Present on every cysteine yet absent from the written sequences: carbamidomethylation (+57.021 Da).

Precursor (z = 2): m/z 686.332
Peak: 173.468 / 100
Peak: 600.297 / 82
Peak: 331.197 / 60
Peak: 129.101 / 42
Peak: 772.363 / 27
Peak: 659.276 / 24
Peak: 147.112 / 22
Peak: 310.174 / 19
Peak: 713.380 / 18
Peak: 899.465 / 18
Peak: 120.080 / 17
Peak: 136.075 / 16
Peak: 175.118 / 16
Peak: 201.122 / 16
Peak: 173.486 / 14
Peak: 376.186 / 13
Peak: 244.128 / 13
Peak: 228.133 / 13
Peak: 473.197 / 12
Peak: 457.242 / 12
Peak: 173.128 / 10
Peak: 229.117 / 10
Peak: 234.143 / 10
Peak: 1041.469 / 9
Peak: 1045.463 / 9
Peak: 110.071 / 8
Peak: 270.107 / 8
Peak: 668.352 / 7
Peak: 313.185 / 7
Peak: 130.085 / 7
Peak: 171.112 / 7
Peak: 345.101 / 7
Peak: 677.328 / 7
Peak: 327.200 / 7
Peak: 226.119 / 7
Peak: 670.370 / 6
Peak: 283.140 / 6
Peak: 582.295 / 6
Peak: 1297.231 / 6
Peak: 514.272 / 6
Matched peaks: 129.101 y1-H2O, 130.085 y1-NH3, 147.112 y1, 234.143 y2, 244.128 DK internal, 270.107 PGD internal, 313.185 y3-H2O, 331.197 y3, 345.101 b3, 473.197 b4, 514.272 y9^2+, 582.295 y6-H2O, 600.297 y6, 659.276 b5, 677.328 precursor-H2O^2+, 713.380 y7, 772.363 b6, 899.465 y8, 1041.469 b9
Best hit: DNDKWIPGDPSK
P(correct): 99%
Competing matches: nothing close
PTMs: none
Share of listed intensity explained: 55%
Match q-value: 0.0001
Source protein: Fibrinogen beta chain (H4Q32_005524, A0ABQ8N0V5)
Position in protein: 402-413
Protein's organism: Labeo rohita

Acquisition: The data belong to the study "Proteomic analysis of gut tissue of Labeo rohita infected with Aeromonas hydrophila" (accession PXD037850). Origin (species): Labeo rohita. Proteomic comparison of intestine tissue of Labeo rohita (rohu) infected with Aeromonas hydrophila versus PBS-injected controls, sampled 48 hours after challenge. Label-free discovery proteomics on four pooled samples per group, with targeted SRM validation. The sample: material: intestine tissue; treatment: vehicle (PBS injection); time: 48 hours post infection. The sample was digested using trypsin. Note that the data were acquired on Orbitrap Fusion with HCD fragmentation.